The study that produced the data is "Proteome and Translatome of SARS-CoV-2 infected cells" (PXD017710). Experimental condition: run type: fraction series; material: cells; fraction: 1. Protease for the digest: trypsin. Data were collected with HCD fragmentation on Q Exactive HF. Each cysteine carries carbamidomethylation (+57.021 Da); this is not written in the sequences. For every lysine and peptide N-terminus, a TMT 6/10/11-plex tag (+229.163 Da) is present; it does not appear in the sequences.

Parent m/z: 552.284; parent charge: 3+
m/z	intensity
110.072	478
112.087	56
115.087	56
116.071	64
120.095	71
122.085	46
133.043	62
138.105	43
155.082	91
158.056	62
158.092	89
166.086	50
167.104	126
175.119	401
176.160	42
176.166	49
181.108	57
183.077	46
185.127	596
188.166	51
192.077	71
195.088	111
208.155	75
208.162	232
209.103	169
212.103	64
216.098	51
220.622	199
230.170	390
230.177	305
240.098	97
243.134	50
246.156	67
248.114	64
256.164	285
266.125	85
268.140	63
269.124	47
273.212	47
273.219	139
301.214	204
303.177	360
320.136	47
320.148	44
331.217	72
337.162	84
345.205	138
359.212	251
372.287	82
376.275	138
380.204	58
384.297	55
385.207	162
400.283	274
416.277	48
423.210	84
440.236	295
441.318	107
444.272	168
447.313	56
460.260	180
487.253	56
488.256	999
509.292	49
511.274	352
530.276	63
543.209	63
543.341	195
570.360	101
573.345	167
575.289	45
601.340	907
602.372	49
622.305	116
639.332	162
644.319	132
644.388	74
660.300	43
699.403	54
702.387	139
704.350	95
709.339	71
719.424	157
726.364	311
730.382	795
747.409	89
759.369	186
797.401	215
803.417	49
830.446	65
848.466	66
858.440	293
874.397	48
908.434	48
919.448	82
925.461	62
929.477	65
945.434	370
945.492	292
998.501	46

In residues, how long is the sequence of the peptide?
13 residues long.

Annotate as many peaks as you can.
488.256 → b2
601.340 → b3
730.382 → b4
110.072 → Imm-H
175.119 → y1
230.170 → intact tag
303.177 → y3
511.274 → y5
726.364 → y7
440.236 → y4
858.440 → b5
359.212 → b1
797.401 → y8
220.622 → y4++
460.260 → a2
209.103 → internal AH
573.345 → a3
639.332 → y6
702.387 → a4
622.305 → y6-NH3
195.088 → internal HG
158.092 → y1-NH3
266.125 → internal AHG
337.162 → internal QAH
423.210 → y4-NH3
331.217 → a1
709.339 → y7-NH3
246.156 → y2
830.446 → a5
929.477 → b6
925.461 → y9
181.108 → internal AH-CO
112.087 → Imm-R-NH3
216.098 → internal SQ
243.134 → internal EL
908.434 → y9-NH3
998.501 → b7-H2O
575.289 → y11-H2O++

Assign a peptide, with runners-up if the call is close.
EELEQASQAHGAR (99%)